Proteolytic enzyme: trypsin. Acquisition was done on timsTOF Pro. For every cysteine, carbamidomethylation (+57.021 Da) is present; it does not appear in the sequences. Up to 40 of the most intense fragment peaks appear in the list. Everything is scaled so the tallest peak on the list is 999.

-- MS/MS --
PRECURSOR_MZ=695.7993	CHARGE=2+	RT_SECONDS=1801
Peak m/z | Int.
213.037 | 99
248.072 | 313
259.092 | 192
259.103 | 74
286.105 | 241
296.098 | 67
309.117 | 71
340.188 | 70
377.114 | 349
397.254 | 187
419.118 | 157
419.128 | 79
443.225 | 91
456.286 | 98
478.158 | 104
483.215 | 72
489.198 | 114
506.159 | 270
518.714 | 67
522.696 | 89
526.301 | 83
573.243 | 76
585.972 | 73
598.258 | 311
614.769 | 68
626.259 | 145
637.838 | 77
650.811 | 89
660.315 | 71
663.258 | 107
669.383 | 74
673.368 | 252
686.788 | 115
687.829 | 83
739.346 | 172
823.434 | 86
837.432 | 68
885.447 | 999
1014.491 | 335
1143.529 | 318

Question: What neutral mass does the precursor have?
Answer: 1389.584 Da, which is the difference m/z − 1.00728 multiplied by 2.

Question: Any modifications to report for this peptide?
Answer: None to report.

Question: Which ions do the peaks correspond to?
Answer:
248.072,b2
259.092,internal EE
377.114,b3
397.254,y3
443.225,y7++
478.158,a4
489.198,internal EPDF
506.159,b4
526.301,y4
626.259,internal PDFEH
673.368,y5
686.788,prec-H2O++
739.346,internal PDFEHL
885.447,y7
1014.491,y8
1143.529,y9

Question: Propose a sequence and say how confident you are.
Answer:
- SCEEPDFEHLK [0.99]

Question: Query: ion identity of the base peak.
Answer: m/z 885.447: y7, the last 7 residues (PDFEHLK), charge 1+.

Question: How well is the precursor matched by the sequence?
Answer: The error is -2.2 ppm relative to the theoretical m/z of 695.8008.